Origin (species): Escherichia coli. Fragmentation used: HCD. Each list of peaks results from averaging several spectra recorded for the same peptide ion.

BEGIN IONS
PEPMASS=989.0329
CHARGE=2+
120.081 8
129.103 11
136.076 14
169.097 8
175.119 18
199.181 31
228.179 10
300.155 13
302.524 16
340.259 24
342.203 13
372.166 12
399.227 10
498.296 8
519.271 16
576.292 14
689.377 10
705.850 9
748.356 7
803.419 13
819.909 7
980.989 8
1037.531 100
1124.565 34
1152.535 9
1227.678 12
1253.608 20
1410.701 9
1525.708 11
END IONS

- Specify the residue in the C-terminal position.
  Arginine, R.

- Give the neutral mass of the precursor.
  1976.051 Da, where the mass equals 2 times (m/z − 1.00728).

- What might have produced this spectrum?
  LLILDGVTDPHNLGAC[Carbamidomethyl]LR
Est. probability: 99%
Other possibilities: nothing close

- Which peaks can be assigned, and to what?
  175.119 y1, 519.271 y4, 576.292 y5, 689.377 y6, 803.419 y7, 1037.531 y9, 1253.608 y11, 340.259 b3, 199.181 a2, 342.203 ILD internal, 399.227 ILDG internal

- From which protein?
  23S rRNA (guanosine-2'-O-)-methyltransferase RlmB (rlmB, P63177), residues 97 to 114.

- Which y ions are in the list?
  y1, y4, y5, y6, y7, y9 and y11.